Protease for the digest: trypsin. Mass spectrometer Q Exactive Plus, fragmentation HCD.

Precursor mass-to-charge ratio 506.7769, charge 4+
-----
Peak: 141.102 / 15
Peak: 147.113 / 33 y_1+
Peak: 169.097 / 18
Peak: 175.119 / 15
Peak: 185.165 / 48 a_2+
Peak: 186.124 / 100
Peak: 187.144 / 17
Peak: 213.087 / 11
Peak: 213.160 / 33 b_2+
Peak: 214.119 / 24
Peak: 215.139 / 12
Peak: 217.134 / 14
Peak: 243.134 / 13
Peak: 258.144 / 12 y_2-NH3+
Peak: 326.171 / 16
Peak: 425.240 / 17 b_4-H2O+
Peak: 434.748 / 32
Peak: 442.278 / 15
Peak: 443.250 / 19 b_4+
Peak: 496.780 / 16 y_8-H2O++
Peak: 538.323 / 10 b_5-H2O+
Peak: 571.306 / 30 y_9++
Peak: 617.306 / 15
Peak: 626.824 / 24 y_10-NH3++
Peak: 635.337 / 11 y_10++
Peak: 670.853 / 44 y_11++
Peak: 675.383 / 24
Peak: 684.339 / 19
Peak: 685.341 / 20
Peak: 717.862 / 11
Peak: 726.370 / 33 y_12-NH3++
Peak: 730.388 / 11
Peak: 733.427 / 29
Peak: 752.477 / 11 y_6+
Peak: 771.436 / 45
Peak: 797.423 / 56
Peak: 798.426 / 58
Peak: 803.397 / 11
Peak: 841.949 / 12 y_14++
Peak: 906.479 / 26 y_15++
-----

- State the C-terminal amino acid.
  K, that is, lysine.

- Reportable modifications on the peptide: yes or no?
  No modification to report.

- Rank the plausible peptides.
  VLETIQAQMEEHKVLQK [99%]

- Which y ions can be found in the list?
  y1, y6, y9, y10, y11, y14 and y15.

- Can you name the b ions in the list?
  b2 and b4.

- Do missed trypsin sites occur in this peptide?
  1 in total, after K13.